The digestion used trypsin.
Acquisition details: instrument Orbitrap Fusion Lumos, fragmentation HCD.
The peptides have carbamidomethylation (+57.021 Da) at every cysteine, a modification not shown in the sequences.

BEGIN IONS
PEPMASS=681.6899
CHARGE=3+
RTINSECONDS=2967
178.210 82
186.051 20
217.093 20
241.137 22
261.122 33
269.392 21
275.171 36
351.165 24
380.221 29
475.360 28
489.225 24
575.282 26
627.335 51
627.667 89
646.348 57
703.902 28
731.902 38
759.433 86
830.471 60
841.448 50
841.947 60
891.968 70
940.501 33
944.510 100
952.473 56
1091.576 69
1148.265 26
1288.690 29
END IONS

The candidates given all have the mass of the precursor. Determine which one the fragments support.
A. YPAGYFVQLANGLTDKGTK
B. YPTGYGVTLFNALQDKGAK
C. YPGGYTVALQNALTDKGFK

Best fit: B
b and y ions that find a matching peak: 3 for A, 12 for B and 3 for C.

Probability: 0.99
Peak assignments: 275.17 = y3; 646.35 = y6; 759.43 = y7; 380.22 = y7^2; 830.47 = y8; 944.51 = y9; 1091.58 = y10; 841.45 = y16^2; 891.97 = y17^2; 940.50 = y18^2; 627.34 = y18^3; 261.12 = b2; 952.47 = b9; 1288.69 = y12-17; 575.28 = int PTGYGV; 627.67 = y18^3 iso1; 841.95 = y16^2 iso1